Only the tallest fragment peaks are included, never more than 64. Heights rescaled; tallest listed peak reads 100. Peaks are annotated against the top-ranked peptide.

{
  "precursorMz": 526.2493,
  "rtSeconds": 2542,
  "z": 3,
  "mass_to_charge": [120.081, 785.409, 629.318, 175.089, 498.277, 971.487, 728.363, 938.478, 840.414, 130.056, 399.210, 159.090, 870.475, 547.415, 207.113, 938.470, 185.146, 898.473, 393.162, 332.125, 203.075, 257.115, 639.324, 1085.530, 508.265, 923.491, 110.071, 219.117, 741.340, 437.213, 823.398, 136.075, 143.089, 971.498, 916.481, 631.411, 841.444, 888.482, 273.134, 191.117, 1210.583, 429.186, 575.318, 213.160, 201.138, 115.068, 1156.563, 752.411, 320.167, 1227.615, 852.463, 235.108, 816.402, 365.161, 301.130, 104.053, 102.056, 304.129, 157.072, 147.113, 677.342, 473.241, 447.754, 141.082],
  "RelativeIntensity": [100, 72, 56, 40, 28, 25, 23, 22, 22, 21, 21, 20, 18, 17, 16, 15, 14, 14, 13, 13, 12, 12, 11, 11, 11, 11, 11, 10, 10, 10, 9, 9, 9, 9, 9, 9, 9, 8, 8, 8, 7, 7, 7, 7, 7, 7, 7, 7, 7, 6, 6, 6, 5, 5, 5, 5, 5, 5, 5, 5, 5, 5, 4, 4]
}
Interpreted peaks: 399.210 -> y3 +SHR, 498.277 -> y4 +V, 629.318 -> y5 +M, 785.409 -> y7 +GV, 971.487 -> y8 +W, 1085.530 -> y9 +N, 1156.563 -> y10 +A, 1227.615 -> y11 +A, 1210.583 -> y11-NH3, 332.125 -> b3-H2O, 207.113 -> int SF-CO, 235.108 -> int SF, 273.134 -> int NW-CO, 301.130 -> int NW, 429.186 -> int ANWG, 104.053 -> imm M, 110.071 -> imm H, 120.081 -> imm F, 159.090 -> imm W
Peptide call: DSFAANWGVMVSHR (prob. 99%)
Modifications: none
Calculated mass: 1575.7252 Da
Share of listed intensity explained: 47%
Backbone bonds with an ion: 8 of 13
Neutral mass: 1575.726 Da
Termini: one end was not made by the enzyme

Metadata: The digesting enzyme was trypsin.